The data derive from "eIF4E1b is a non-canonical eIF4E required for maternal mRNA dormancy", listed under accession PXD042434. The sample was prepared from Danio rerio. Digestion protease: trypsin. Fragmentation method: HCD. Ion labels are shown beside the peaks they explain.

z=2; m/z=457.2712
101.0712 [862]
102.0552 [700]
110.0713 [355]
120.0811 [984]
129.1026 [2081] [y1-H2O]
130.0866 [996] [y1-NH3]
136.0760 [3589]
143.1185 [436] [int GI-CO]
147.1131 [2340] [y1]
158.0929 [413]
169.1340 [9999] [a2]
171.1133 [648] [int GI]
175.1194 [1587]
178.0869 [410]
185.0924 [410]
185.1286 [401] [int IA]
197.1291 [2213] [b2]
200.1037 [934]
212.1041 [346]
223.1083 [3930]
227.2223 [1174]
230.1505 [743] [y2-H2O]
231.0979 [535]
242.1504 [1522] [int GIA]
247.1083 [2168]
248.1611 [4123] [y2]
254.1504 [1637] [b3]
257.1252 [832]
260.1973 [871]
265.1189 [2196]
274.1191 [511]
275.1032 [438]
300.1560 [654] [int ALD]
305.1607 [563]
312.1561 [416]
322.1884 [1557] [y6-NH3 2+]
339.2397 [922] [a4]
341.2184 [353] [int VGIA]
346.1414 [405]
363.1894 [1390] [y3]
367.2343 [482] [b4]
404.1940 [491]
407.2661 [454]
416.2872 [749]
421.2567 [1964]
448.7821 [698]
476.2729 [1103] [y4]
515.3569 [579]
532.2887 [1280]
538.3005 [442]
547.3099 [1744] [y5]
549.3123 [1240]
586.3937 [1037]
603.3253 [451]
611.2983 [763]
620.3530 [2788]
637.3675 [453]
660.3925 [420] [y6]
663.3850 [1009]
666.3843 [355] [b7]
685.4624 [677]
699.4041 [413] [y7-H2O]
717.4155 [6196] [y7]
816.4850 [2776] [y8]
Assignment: PVGIALDTK
Confidence: firm
Mods: none | Mass error: -0.2 ppm | Matched intensity: 53% | Protein match: Pyruvate kinase PKM isoform X1 (pkma, A0AC58HSQ6) | Protein's organism: Danio rerio | Residues whose order the peaks leave open: none